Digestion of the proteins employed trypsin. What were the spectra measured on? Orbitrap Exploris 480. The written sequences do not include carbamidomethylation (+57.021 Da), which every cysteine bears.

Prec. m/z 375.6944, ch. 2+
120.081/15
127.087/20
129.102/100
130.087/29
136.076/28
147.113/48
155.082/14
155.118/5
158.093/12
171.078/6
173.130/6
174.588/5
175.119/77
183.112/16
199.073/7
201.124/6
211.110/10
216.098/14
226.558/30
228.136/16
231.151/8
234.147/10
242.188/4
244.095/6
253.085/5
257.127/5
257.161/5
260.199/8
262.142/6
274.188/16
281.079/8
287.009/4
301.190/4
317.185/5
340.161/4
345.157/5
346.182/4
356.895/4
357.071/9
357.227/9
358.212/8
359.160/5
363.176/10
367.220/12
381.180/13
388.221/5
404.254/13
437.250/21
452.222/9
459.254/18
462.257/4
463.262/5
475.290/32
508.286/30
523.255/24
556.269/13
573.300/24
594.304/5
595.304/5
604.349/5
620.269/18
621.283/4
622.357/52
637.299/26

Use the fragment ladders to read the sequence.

The neutral mass of the precursor (m/z 375.6944, 2+) is 749.374 Da.

y ladder (C-terminus first), start = water + proton (19.018):
y1 147.113: +128.095 = K
y2 234.147: +87.034 = S
y3 381.180: +147.033 = M(+15.99)
y4 452.222: +71.042 = A
y5 523.255: +71.033 = A
y6 637.299: +114.044 = N
From the final y ion to the whole peptide (MH+): 113.08 = L/I

The peptide assignment is LNAAM(ox)SK, for which the calculated mass is 749.374 Da. The steps do not tell L from I, so the letters chosen there are not shown by the ladders.

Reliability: 0.99
Annotation:
| m/z | ion |
|---|---|
| 129.10 | y1-H2O |
| 130.09 | y1-NH3 |
| 147.11 | y1 |
| 211.11 | b2-NH3 |
| 228.14 | b2 |
| 234.15 | y2 |
| 257.13 | internal-NAA |
| 317.19 | y3-CH4SO |
| 363.18 | y3-H2O |
| 381.18 | y3 |
| 388.22 | y4-CH4SO |
| 452.22 | y4 |
| 459.25 | y5-CH4SO |
| 523.26 | y5 |
| 573.30 | y6-CH4SO |
| 620.27 | y6-NH3 |
| 637.30 | y6 |